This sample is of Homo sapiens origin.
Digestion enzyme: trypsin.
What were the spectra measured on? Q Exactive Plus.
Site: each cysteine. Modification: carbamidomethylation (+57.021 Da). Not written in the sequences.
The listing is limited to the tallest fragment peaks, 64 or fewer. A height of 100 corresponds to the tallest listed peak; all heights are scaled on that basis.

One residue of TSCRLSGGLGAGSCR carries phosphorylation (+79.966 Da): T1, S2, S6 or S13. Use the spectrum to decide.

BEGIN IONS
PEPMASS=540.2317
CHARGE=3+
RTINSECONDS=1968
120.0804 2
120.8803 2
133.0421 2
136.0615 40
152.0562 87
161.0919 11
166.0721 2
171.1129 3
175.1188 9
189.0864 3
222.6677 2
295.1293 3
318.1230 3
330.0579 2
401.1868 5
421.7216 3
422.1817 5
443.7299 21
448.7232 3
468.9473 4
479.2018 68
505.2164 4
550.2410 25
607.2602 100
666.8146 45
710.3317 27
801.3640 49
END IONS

b2 at 189.0864 and b4 at 505.2164 can be matched with the modification on S6, but not with it on S2. Take b2 at 189.0864 and b4 at 505.2164: this evidence fits S6 and not T1. On the basis of y4 at 479.2018, y5 at 550.2410 and y6 at 607.2602, the site that fits is S6, not S13. The answer is S6, corresponding to TSCRLS(ph)GGLGAGSCR.

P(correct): 0.99
Matched peaks:
- 607.26: y6
- 479.20: y4
- 801.36: b8-H3PO4
- 666.81: y13-H3PO4++
- 710.33: y14-H3PO4++
- 550.24: y5
- 161.09: a2
- 175.12: y1
- 401.19: b8-H3PO4++
- 422.18: y3
- 505.22: b4
- 189.09: b2
- 318.12: y2-NH3
- 171.11: int. GL
- 295.13: y6-H2O++
- 133.04: Imm-C(cam)